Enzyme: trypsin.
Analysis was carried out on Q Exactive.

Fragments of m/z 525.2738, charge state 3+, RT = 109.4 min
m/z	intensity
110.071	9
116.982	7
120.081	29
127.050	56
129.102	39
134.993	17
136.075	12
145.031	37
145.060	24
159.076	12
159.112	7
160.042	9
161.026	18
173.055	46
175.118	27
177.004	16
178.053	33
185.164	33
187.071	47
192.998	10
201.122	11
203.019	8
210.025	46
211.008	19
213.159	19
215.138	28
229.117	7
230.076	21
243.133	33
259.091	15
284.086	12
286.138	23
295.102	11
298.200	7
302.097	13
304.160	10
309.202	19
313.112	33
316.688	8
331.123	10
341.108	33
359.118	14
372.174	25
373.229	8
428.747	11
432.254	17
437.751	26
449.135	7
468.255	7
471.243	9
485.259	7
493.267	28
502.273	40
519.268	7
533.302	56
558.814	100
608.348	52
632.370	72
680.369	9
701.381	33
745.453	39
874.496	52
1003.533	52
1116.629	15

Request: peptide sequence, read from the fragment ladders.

Precursor: m/z 525.2738; charge: 3+; neutral mass: 1572.800 Da.

y series | from C-terminus | start H2O + H+ (19.018):
y1 175.118: +156.100 = R
y2 304.160: +129.042 = E
y3 432.254: +128.094 = K
y4 533.302: +101.048 = T
y5 632.370: +99.068 = V
y6 745.453: +113.083 = L/I
y7 874.496: +129.043 = E
y8 1003.533: +129.037 = E
y9 1116.629: +113.096 = L/I
Delta mass, final y ion to intact peptide (MH+): 457.18 = a gap (residues unknown)

We read the b series from the N-terminus, starting from a proton (1.007):
b2 173.055: +172.048 = a gap consistent with D + G
b3 230.076: +57.021 = G
b4 359.118: +129.042 = E

The complement of y 1116.629 lies 99.07 from b 359.118: V

These steps get as far as (172.048 Da)GEVLEELVTKER, leaving the gaps open. Any L could be I.

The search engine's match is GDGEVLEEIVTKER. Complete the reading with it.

- GD: calculated 172.048, observed 172.048
Its calculated mass is 1572.800 Da, and the precursor gives 1572.800.

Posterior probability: 0.99
Labelled peaks:
558.814 y9²⁺
632.370 y5
533.302 y4
874.496 y7
1003.533 y8
608.348 y10²⁺
187.071 internal-GE
173.055 b2
502.273 y8²⁺
745.453 y6
701.381 y12²⁺
185.164 internal-VL-CO
341.108 b4-H2O
243.133 internal-LE
215.138 internal-LE-CO
493.267 y8-H2O²⁺
175.118 y1
437.751 y7²⁺
372.174 internal-LEE
145.060 a2
286.138 internal-GEV
230.076 b3
213.159 internal-VL
432.254 y3
259.091 internal-EE
1116.629 y9
359.118 b4
302.097 internal-DGE
159.076 internal-GE-CO
284.086 internal-DGE-H2O
201.122 internal-VT
428.747 y7-H2O²⁺
304.160 y2
331.123 a4
471.243 internal-EVLE
373.229 y6²⁺
316.688 y5²⁺
229.117 internal-EV
485.259 internal-LEEI
519.268 precursor-H2O³⁺